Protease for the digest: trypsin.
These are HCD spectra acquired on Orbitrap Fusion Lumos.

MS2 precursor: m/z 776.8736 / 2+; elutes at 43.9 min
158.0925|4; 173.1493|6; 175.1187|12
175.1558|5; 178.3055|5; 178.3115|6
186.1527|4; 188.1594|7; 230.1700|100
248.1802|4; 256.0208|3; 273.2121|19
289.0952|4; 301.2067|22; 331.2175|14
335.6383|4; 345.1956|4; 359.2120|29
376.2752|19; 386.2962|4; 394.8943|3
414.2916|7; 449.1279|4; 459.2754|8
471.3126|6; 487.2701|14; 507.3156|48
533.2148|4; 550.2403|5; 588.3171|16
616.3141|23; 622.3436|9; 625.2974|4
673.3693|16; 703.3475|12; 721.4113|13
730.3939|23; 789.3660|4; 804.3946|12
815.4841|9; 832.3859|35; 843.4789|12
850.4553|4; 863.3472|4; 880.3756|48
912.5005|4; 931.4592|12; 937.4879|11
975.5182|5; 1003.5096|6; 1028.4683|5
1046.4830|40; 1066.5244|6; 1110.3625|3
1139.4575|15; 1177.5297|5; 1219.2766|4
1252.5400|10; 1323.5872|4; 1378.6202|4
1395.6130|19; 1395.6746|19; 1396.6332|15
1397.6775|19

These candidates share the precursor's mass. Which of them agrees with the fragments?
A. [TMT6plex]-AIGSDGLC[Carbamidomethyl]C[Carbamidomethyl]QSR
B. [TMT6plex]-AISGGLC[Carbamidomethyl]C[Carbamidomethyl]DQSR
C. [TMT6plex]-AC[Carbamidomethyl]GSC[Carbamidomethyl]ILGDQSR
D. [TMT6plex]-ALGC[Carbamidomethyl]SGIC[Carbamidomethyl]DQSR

A
b and y ion matches: 13 for A, 6 for B, 4 for C and 7 for D.

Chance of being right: 0.99
Fragment assignments: 175.1187 y(1); 550.2403 y(4); 880.3756 y(7); 1139.4575 y(10); 1252.5400 y(11); 301.2067 b(1); 414.2916 b(2); 471.3126 b(3); 673.3693 b(5); 730.3939 b(6); 843.4789 b(7); 1003.5096 b(8); 1378.6202 b(11); 158.0925 y(1)-NH3; 533.2148 y(4)-NH3; 863.3472 y(7)-NH3; 273.2121 a(1); 386.2962 a(2); 815.4841 a(7); 975.5182 a(8); 449.1279 C[Carbamidomethyl]C[Carbamidomethyl]Q internal; 230.1700 tag ion